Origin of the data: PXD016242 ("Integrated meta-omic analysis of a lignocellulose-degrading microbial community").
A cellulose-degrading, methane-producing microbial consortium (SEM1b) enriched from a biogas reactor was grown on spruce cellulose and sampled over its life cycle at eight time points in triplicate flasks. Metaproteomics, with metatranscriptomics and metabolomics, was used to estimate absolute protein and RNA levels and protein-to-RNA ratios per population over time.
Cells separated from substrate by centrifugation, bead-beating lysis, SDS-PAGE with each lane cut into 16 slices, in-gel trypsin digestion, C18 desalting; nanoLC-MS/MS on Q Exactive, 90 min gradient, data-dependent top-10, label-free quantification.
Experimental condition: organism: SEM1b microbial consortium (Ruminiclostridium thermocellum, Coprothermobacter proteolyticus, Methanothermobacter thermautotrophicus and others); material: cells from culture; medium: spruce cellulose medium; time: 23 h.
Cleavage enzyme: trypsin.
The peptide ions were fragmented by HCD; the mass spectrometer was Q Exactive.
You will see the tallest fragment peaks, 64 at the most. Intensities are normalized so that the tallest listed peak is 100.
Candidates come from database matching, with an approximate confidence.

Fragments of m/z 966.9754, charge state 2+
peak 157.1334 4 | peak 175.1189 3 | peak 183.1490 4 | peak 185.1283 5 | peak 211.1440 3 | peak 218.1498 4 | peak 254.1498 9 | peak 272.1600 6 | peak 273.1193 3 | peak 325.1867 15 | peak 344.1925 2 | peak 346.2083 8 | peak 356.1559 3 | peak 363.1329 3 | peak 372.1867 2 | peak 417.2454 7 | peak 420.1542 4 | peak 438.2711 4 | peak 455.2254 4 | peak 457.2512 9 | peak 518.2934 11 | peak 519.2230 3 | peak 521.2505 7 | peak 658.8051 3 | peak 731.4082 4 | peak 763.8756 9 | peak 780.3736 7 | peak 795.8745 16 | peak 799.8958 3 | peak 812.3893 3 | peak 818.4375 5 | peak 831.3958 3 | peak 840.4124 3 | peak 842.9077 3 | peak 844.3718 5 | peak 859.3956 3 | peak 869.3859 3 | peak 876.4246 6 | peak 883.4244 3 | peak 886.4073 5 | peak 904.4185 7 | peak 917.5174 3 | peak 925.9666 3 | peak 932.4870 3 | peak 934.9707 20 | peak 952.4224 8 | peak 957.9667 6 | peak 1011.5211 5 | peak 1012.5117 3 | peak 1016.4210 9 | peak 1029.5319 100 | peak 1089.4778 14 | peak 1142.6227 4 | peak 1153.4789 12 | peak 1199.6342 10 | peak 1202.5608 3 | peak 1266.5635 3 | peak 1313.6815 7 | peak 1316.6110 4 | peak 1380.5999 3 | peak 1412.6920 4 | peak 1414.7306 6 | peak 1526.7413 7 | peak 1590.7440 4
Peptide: VGSGAM(+15.99)TNGIPNSGGVTAGAAK, 0.99
Elemental formula: C78H133N25O30S | Monoisotopic mass: 1931.9371 Da | Error: -0.4 ppm | Explained intensity: 60% | Cleavages seen: 13 of 21 | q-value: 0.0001 | Observed mass: 1931.936 Da
Marked peaks:
ion	m/z
internal-IP-CO	183.1490
internal-IP	211.1440
y2	218.1498
y3-NH3	272.1600
internal-TNG	273.1193
internal-IPN	325.1867
a5	344.1925
y4	346.2083
internal-PNSG	356.1559
internal-M(+15.99)TN	363.1329
b5	372.1867
y5	417.2454
internal-M(+15.99)TNG	420.1542
b6-CH4SO	455.2254
y6	518.2934
b6	519.2230
y9	731.4082
y10	818.4375
a10	876.4246
b10-H2O	886.4073
b10	904.4185
y11	932.4870
p-CH4SO 2+	934.9707
p-H2O 2+	957.9667
y12-H2O	1011.5211
y12-NH3	1012.5117
y12	1029.5319
y13	1142.6227
y14	1199.6342
y15	1313.6815
y16	1414.7306